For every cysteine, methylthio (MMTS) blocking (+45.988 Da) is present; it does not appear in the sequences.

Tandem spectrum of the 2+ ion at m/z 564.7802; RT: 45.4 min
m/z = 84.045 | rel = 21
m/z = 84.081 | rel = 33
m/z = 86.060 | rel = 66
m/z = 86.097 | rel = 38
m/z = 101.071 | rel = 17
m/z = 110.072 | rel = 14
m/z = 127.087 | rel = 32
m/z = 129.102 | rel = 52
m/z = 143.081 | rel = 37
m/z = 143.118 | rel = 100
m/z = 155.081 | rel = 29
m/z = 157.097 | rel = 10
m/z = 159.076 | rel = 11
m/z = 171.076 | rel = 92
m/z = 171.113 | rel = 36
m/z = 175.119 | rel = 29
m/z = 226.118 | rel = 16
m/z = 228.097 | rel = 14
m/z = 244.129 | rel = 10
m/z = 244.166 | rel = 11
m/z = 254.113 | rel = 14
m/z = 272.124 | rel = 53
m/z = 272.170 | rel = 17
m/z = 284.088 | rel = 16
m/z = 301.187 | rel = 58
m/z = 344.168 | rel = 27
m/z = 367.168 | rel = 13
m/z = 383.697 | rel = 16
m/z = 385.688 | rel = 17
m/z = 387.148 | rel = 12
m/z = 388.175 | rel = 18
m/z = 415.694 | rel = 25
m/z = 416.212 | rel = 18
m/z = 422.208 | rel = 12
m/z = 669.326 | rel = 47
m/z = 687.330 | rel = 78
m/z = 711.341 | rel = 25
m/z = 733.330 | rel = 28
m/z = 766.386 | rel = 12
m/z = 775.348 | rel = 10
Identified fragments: 84.081 immonium K-NH3, 86.097 immonium L/I, 129.102 y1-H2O, 143.118 a2, 171.113 b2, 244.166 y2, 254.113 internal-P[Oxidation]GT-H2O, 272.124 internal-P[Oxidation]GT, 301.187 y3, 344.168 y7^2, 385.688 y8-H2O^2, 387.148 internal-P[Oxidation]GTD, 416.212 y4, 669.326 y7-H2O, 687.330 y7
First choice: GLP[Oxidation]GTP[Oxidation]GTDGPK (toss-up)

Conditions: Source organism: Homo sapiens. Recorded for this sample: material: nuclear extract of leukemia cells; treatment: IgG control pull-down; extract: BRD4 immunopurification, on-bead digest. Enzyme used for proteolysis: trypsin. Instrument = Q Exactive; fragmentation = HCD.